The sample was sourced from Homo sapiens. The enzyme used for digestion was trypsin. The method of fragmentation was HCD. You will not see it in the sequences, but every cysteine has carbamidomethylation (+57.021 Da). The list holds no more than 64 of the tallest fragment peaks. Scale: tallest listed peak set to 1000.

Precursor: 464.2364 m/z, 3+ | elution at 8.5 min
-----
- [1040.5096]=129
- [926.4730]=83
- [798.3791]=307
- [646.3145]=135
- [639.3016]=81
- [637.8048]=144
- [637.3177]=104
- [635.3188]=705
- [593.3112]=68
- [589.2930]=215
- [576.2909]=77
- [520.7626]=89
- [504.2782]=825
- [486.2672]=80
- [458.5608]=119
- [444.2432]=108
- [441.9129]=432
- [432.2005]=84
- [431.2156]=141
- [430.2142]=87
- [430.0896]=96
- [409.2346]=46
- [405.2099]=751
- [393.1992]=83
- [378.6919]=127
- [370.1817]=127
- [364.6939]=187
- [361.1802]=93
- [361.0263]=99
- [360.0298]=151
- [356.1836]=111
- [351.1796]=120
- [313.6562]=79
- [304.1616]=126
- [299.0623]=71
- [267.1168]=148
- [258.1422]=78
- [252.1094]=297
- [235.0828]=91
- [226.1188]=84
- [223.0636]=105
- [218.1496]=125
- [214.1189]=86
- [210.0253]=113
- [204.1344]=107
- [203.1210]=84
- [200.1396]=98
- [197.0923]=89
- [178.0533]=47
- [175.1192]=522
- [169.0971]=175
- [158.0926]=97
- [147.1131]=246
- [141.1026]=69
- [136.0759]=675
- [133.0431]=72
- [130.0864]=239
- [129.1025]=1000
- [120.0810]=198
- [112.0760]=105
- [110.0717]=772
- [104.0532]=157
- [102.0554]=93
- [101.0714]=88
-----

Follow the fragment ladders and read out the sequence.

The 3+ precursor ion, m/z 464.2364, has neutral mass 1389.687 Da.

y series, read from the C-terminus, starting from water plus a proton (19.018):
y1 175.1192: +156.1014 = R
y2 304.1616: +129.0424 = E
y3 405.2099: +101.0483 = T
y4 504.2782: +99.0683 = V
y5 635.3188: +131.0406 = M
y6 798.3791: +163.0603 = Y
y7 926.4730: +128.0939 = K
Spacing between the final y ion and MH+: 464.22 = a gap, not read here

Take a proton (1.007) as the start and read the b series from the N-terminus:
b2 214.1189: +213.1116 = a gap that may be G + R, or N + V (this step gives no order)
b3 351.1796: +137.0607 = H
b5 593.3112: +242.1316 = a gap that may be E + L/I, or K + N (this step gives no order)

Joining the ladders at b 351.1796 and y 926.4730: 114.05 = N

These singly charged ions give only part of the sequence: <213.1116>HNKYMVTER.

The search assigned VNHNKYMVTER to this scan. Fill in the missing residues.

The gap of 213.1116 is VN, calculated 213.111.
The peptide's calculated mass is 1389.682 Da.

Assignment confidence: 99%
Annotated peaks:
y1 175.12
y2 304.16
y3 405.21
y4 504.28
y5 635.32
y6 798.38
y7 926.47
y8 2+ 520.76
y9 2+ 589.29
y9 3+ 393.20
y10 2+ 646.31
y10 3+ 431.22
b2 214.12
b3 351.18
b5 593.31
b6 2+ 378.69
y1-NH3 158.09
y4-H2O 486.27
y10-NH3 2+ 637.80
b2-NH3 197.09
b5-NH3 576.29
b6-NH3 2+ 370.18
precursor-NH3 3+ 458.56
int. NH 252.11
imm. E 102.06
imm. M 104.05
imm. H 110.07
imm. Y 136.08